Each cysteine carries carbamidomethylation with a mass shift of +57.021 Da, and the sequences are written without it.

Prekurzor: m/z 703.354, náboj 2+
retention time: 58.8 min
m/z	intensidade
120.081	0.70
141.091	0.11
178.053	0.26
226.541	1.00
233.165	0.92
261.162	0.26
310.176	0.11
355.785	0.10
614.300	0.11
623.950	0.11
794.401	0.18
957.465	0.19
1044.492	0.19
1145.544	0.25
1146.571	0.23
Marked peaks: 310.18 = y2, 794.40 = y6, 957.47 = y7, 1044.49 = y8, 1145.54 = y9, 261.16 = b2, 233.17 = a2, 120.08 = Imm-F
Suggested sequence: FLTSYDQQLYK
Chance of being right: 99%
Calculated mass: 1404.6925 Da
Matched intensity: 59%
Bonds covered: 5 of 10
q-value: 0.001
Source protein: ABC transporter substrate-binding protein (NA23_02835, A0AAI8GCU8)
Protein positions: 323-333
Organism: Fervidobacterium islandicum

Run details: In terms of species, the sample is from Fervidobacterium islandicum. Sample conditions: strain: H-21; genome: CP126499. The sample was digested using trypsin. The mass spectrometer was Orbitrap Exploris 480.